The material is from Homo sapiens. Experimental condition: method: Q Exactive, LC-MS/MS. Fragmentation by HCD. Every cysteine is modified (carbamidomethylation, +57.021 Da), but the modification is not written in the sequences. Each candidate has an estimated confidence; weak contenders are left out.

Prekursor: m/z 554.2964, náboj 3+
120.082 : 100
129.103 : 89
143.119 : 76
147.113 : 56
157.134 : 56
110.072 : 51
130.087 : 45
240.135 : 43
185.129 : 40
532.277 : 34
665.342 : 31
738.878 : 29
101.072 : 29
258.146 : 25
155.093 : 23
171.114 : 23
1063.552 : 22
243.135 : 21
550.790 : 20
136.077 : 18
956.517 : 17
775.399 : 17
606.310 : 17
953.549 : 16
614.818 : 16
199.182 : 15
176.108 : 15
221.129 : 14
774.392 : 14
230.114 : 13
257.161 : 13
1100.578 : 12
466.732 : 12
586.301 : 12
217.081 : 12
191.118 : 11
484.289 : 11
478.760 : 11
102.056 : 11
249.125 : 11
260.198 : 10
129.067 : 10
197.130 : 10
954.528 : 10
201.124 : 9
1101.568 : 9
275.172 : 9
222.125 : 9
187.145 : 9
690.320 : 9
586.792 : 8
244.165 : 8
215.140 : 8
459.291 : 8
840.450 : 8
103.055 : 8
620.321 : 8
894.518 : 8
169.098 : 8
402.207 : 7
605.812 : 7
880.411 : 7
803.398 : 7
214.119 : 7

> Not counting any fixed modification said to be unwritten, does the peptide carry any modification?
Negative.

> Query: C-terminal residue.
K = lysine.

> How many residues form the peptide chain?
Number of residues: 15.

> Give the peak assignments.
immonium Q	101.072
immonium E	102.056
immonium F	120.082
y1-H2O	129.103
y1-NH3	130.087
y1	147.113
a2	157.134
b2	185.129
y2-H2O	257.161
y2-NH3	258.146
y2	275.172
y4	459.291
y8++	478.760
y10++	550.790
y11-H2O++	605.812
y11-NH3++	606.310
y11++	614.818
y12++	665.342
y13++	738.878
y14++	774.392
y8	956.517
y10	1100.578

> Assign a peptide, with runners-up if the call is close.
LAFTQGSPERDALQK (0.99)